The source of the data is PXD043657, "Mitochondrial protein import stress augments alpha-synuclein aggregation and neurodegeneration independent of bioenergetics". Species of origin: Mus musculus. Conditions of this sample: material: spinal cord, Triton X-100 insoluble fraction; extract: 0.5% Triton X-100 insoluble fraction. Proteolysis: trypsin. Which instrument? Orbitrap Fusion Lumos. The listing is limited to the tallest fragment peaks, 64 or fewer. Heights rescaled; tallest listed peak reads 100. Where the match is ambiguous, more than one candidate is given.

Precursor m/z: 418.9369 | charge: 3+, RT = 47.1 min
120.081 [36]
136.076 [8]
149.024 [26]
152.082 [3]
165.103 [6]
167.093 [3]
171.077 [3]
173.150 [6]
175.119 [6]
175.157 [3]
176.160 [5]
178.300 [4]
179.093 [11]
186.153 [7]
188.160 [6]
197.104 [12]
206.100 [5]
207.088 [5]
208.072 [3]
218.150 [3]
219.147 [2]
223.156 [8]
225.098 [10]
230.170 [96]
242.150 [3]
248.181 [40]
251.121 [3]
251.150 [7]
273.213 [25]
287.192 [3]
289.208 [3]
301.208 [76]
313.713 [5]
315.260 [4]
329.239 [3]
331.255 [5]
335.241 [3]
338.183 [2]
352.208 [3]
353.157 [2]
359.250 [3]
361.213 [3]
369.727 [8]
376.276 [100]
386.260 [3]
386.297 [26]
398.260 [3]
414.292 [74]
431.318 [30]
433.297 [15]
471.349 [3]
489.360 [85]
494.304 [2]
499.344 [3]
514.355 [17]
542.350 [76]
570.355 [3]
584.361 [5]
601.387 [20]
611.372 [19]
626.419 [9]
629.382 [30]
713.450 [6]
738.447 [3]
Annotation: 376.276 (y1+ +K(tmt)), 489.360 (y2+ +L), 626.419 (y3+ +H), 313.713 (y3++), 713.450 (y4+ +S), 301.208 (b1+ +(tmt)-A), 414.292 (b2+ +L), 542.350 (b3+ +Q), 629.382 (b4+ +S), 359.250 (y1-NH3+), 471.349 (y2-H2O+), 611.372 (b4-H2O+), 273.213 (a1+), 386.297 (a2+), 514.355 (a3+), 601.387 (a4+), 197.104 (int(SH-CO)), 207.088 (int(SH-H2O)), 223.156 (int(HL-CO)), 225.098 (int(SH)), 242.150 (int(LQ)), 251.150 (int(HL)), 338.183 (int(SHL)), 353.157 (int(QSH)), 230.170 (cleaved tag)
Call: (tmt)-ALQSHLK(tmt) (0.99)
Mass error: +2.2 ppm | Matched intensity: 71% | Cleavages seen: 6 of 6 | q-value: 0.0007 | Organism: Mus musculus | Observed mass: 1253.789 Da